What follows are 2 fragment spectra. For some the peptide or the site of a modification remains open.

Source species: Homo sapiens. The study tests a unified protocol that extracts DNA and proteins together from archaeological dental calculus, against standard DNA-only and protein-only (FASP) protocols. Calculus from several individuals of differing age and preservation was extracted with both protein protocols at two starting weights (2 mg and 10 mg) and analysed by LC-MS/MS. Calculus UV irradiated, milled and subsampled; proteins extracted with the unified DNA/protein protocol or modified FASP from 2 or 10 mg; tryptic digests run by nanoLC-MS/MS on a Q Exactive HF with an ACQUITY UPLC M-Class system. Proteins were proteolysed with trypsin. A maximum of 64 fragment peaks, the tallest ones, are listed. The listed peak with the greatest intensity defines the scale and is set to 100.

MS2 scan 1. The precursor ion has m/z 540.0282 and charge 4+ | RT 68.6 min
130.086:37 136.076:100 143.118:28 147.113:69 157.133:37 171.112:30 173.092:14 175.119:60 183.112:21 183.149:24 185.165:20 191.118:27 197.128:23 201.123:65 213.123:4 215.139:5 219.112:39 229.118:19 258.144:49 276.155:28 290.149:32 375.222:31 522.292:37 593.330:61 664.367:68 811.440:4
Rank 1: ATKEQLKAVM[+15.9949]DDFAAFVEK
Assignment confidence: probable, 90%
Other contenders: none in contention
Monoisotopic mass: 2156.0824 Da | Error: +0.6 ppm | Order not shown by the fragments: A1-T2, K3-D12
Peak labels: 130.086 (y1-NH3); 143.118 (int AV-CO); 147.113 (y1); 171.112 (int AV); 173.092 (b2); 191.118 (int FA-CO); 201.123 (int VE-CO); 219.112 (int FA); 229.118 (int VE); 258.144 (y2-H2O); 276.155 (y2); 290.149 (int FAA); 375.222 (y3); 522.292 (y4); 593.330 (y5); 664.367 (y6); 811.440 (y7)

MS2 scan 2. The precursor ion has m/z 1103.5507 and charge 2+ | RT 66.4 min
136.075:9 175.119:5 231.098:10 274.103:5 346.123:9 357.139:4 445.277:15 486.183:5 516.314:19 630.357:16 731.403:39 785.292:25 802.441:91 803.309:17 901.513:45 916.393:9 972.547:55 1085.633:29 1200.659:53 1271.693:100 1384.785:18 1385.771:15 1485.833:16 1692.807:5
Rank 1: not identified